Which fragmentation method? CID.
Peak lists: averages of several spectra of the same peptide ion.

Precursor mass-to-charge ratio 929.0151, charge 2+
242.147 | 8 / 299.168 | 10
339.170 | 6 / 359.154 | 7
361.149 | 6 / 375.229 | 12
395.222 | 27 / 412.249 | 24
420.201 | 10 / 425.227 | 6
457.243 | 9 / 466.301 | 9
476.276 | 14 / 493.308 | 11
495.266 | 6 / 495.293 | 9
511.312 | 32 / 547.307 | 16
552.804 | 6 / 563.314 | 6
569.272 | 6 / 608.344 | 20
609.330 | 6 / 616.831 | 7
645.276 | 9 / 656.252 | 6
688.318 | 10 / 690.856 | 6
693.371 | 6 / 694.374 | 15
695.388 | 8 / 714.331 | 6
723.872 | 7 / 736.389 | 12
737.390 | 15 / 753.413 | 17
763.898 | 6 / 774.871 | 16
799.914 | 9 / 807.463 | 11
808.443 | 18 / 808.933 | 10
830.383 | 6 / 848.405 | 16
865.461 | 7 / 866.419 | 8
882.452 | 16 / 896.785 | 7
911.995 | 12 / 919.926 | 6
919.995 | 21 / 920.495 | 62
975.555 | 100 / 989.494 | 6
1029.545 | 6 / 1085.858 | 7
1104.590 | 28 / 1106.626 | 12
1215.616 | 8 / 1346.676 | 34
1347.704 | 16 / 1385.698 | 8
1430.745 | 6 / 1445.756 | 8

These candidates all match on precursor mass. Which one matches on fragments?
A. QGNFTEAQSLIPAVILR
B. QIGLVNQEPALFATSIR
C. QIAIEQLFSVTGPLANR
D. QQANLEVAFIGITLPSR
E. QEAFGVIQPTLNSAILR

The answer is B. The b and y ions that match come to 0 for A, 18 for B, 2 for C, 1 for D and 1 for E.

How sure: firm, 99%
Assigned peaks: 242.147: b2 | 299.168: b3 | 375.229: y3 | 395.222: b4-17 | 412.249: b4 | 476.276: y4 | 493.308: b5-18 | 511.312: b5 | 547.307: y5 | 552.804: y10^2 | 608.344: b6-17 | 616.831: y11^2 | 694.374: y6 | 695.388: y6 isotope | 736.389: b7-17 | 753.413: b7 | 799.914: y15-17^2 | 807.463: y7 | 808.443: y15^2 | 808.933: y15^2 isotope | 882.452: b8 | 919.995: precursor-18^2 | 920.495: precursor-17^2 | 975.555: y9 | 1104.590: y10 | 1215.616: y11-17 | 1346.676: y12 | 1445.756: y13